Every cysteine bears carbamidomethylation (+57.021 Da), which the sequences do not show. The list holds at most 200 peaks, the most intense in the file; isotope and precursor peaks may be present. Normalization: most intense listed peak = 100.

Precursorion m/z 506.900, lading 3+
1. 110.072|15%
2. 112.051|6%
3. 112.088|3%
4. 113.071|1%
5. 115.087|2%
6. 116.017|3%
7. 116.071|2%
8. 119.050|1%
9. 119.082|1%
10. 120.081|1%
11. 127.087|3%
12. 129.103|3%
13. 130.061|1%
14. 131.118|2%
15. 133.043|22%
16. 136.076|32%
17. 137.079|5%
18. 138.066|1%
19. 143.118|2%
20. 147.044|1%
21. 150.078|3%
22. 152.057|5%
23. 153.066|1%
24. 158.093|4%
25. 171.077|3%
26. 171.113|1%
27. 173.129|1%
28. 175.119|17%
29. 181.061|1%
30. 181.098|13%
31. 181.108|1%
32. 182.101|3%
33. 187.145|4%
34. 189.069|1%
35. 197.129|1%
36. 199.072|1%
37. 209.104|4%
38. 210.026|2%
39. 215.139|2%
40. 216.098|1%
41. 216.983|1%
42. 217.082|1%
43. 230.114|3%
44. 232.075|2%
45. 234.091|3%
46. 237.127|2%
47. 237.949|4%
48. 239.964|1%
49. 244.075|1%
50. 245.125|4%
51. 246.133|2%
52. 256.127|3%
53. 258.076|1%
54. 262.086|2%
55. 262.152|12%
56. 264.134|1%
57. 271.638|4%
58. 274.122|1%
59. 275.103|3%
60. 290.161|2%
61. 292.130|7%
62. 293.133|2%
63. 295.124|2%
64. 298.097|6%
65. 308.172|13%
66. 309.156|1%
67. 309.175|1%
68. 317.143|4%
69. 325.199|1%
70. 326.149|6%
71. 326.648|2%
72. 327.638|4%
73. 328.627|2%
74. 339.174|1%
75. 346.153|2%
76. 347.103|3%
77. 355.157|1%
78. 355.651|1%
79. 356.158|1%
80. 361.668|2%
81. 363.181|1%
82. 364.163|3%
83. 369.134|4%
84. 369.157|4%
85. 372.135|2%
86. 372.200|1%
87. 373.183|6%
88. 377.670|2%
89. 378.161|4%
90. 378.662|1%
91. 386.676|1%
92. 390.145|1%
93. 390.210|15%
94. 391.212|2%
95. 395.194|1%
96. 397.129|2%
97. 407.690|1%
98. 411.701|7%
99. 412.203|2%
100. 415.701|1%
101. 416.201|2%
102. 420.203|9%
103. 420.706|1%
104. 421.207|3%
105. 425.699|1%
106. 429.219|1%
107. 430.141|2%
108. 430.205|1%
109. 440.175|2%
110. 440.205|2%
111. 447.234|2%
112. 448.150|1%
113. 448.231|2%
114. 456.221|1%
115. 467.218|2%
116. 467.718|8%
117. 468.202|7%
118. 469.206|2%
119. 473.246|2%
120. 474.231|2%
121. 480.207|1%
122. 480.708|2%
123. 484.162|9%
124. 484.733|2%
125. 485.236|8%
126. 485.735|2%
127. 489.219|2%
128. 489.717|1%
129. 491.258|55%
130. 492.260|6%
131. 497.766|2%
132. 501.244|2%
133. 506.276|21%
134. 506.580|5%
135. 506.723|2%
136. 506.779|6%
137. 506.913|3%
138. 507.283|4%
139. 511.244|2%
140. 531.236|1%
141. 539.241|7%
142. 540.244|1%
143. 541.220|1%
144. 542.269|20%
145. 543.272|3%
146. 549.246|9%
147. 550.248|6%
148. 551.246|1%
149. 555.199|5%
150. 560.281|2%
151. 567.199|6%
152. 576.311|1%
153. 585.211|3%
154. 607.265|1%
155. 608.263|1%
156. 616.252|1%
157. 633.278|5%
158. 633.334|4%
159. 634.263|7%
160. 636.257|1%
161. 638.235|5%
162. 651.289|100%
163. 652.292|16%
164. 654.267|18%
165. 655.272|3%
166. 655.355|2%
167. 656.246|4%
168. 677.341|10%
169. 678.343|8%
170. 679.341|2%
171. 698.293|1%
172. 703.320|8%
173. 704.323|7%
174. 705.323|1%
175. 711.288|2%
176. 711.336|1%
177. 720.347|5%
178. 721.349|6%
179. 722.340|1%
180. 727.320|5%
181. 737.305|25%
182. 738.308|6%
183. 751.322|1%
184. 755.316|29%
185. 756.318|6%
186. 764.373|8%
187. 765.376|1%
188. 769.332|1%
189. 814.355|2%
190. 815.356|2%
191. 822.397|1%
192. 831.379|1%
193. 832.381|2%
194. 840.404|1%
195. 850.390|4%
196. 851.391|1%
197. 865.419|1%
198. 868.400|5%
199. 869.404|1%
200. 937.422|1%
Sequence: VAHCADTLCTQSR, 99%
Modifications: only the fixed ones
Molecular formula: C59H99N21O22S2
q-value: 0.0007
From protein: Uncharacterized protein (NITINOP_1004, A0A0S4KUG9)
Neutral mass: 1517.678 Da
Fragment annotation: 651.289 [y5], 491.258 [y4], 755.316 [b7], 737.305 [b7-H2O], 133.043 [immonium C(cam)], 654.267 [b6], 175.119 [y1], 652.292 [y5 isotope], 390.210 [y3], 110.072 [immonium H], 308.172 [b3], 262.152 [y2], 484.162 [int HCAD], 764.373 [y6], 468.202 [b4], 634.263 [y5-NH3], 539.241 [b5], 492.260 [y4 isotope], 298.097 [int HC], 756.318 [b7 isotope], 326.149 [y5++], 373.183 [y3-NH3], 738.308 [b7-H2O isotope], 727.320 [a7], 633.278 [y5-H2O], 868.400 [b8], 158.093 [y1-NH3], 850.390 [b8-H2O], 209.104 [int AH], 378.161 [b7++], 245.125 [y2-NH3], 187.145 [int TL-CO], 369.157 [b7-H2O++], 317.143 [y5-H2O++], 369.134 [int AHC], 327.638 [b6++], 230.114 [int TQ], 234.091 [int CT-CO], 655.272 [b6 isotope], 347.103 [int CAD], 112.088 [immonium R-NH3], 143.118 [a2], 290.161 [b3-H2O], 474.231 [y4-NH3], 473.246 [y4-H2O], 246.133 [y4++], 440.205 [a4], 440.175 [int AHCA], 372.135 [int CTQ-H2O], 326.648 [y5++ isotope], 262.086 [int CT], 511.244 [a5], 232.075 [int CA], 469.206 [b4 isotope], 391.212 [y3 isotope], 237.127 [y4-H2O++], 215.139 [int TL], 244.075 [int CT-H2O], 869.404 [b8 isotope], 448.150 [int CADT], 390.145 [int CTQ], 636.257 [b6-H2O], 171.113 [b2], 840.404 [a8], 765.376 [y6 isotope], 372.200 [y3-H2O], 274.122 [int LC], 378.662 [b7++ isotope], 540.244 [b5 isotope], 217.082 [int DT], 181.108 [int AH-CO], 865.419 [y7], 425.699 [b8-H2O++], 309.175 [b3 isotope], 851.391 [b8-H2O isotope], 197.129 [int TL-H2O], 199.072 [int DT-H2O], 216.098 [int QS]

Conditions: Organism: Candidatus Nitrospira inopinata. Cells lysed in urea/thiourea, reduced with DTT, alkylated with iodoacetamide, trypsin digested, desalted on C18 ZipTips; nanoLC-MS on Q Exactive HF, Orbitrap MS 350-1550 m/z at 120,000 resolution. Peptides were produced with trypsin as the protease. The instrument was Q Exactive HF, and the fragmentation method was HCD.